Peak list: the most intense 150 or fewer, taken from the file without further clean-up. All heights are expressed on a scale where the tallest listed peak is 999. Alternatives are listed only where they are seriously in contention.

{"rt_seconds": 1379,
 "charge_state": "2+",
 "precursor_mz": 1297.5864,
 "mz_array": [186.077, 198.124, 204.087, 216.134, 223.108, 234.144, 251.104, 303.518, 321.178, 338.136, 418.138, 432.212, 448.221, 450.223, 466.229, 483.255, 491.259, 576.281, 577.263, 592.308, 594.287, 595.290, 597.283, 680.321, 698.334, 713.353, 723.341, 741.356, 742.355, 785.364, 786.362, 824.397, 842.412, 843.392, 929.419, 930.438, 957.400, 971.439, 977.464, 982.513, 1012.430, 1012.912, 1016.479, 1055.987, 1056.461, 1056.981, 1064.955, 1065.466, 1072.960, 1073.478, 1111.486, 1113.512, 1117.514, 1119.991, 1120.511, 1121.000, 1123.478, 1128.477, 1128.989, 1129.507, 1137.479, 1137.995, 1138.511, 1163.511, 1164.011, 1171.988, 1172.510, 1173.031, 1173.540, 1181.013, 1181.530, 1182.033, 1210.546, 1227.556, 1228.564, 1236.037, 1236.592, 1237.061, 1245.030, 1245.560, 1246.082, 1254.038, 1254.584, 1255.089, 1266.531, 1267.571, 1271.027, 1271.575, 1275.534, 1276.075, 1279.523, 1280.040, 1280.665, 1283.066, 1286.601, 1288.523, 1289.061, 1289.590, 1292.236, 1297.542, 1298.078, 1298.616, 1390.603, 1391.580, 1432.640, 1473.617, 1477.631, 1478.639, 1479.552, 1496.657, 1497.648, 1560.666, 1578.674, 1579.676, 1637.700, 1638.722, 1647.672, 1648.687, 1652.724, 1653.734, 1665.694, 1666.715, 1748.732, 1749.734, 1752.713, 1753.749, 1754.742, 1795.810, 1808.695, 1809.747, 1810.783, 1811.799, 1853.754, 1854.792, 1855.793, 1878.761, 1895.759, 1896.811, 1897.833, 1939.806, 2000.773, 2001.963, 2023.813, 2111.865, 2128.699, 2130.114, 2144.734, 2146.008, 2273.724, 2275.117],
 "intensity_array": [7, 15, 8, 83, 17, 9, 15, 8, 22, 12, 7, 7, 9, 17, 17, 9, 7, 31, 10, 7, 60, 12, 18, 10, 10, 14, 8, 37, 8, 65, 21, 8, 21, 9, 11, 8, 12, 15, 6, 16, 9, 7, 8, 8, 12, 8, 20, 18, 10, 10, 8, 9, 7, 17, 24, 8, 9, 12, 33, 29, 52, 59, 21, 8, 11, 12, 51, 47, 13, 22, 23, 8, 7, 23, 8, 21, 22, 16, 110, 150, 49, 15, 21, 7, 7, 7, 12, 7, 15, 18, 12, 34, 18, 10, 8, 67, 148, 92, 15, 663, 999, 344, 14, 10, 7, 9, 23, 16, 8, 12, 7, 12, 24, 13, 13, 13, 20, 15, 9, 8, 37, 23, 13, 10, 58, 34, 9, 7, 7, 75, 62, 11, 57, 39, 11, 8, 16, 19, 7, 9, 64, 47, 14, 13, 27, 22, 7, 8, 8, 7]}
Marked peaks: y2-H2O 216.13, a2 223.11, y2 234.14, b2 251.10, y3 321.18, b3 338.14, y4-H2O 432.21, b4-H2O 448.22, y4 450.22, b4 466.23, internal SKQF 491.26, b5-H2O 576.28, b5-NH3 577.26, b5 594.29, b5 M+1 595.29, y5 597.28, y6-H2O 680.32, y6 698.33, a6 713.35, b6-H2O 723.34, b6 741.36, b6 M+1 742.36, y7 785.36, y7 M+1 786.36, b7-H2O 824.40, b7 842.41, b8 929.42, y9 957.40, b9 1016.48, y19-H2O 2+ 1055.99, y19-NH3 2+ 1056.46, y19 2+ 1064.96, y19 2+ M+1 1065.47, b19 2+ 1072.96, b19 2+ M+1 1073.48, y10 1113.51, b10 1117.51, y20-H2O 2+ 1119.99, y20-NH3 2+ 1120.51, y20-NH3 2+ M+1 1121.00, b20-H2O 2+ 1128.48, y20 2+ 1128.99, y20 2+ M+1 1129.51, b20 2+ 1137.48, b20 2+ M+1 1138.00, b20 2+ M+2 1138.51, y21-H2O 2+ 1163.51, y21-H2O 2+ M+1 1164.01, b21-H2O 2+ 1171.99, y21 2+ 1172.51, y21 2+ M+1 1173.03, y21 2+ M+2 1173.54, b21 2+ 1181.01, b21 2+ M+1 1181.53, b21 2+ M+2 1182.03, y11-NH3 1210.55, y11 1227.56, y11 M+1 1228.56, b22-H2O 2+ 1236.04, b22-NH3 2+ 1236.59, b22 2+ 1245.03, y22-NH3 2+ 1245.56, y22-NH3 2+ M+1 1246.08, y22 2+ 1254.04, prec-H2O 2+ 1288.52, prec-NH3 2+ 1289.06, y12 1390.60, y13 1477.63, y13 M+1 1478.64, y14-H2O 1560.67, y14 1578.67, y14 M+1 1579.68, b14 1637.70, b14 M+1 1638.72, y15-H2O 1647.67, y15-H2O M+1 1648.69, y15 1665.69, y15 M+1 1666.72, y16 1752.71, b16 1809.75, y17 1853.75, b17-H2O 1878.76, b17 1896.81, b17 M+1 1897.83, y19-NH3 2111.87
Ranked matches: {"SYSKQFTSSTSYNRGDSTFESKS": "99%"}
PTMs: none; Theoretical neutral mass: 2593.1569 Da; Error: +0.5 ppm; Bond coverage: 21 of 22; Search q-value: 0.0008; Protein's organism: Homo sapiens; Order not shown by the fragments: G15-D16

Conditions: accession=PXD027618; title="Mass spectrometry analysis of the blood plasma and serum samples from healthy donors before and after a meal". Organism of origin: Homo sapiens. Conditions of this sample: material: blood serum; clinical group: healthy; extract: endogenous peptides (below 10 kDa ultrafiltrate, C18 desalted). Was there a digestion step? No, the peptides were measured without protease treatment. The instrument used was Q Exactive HF.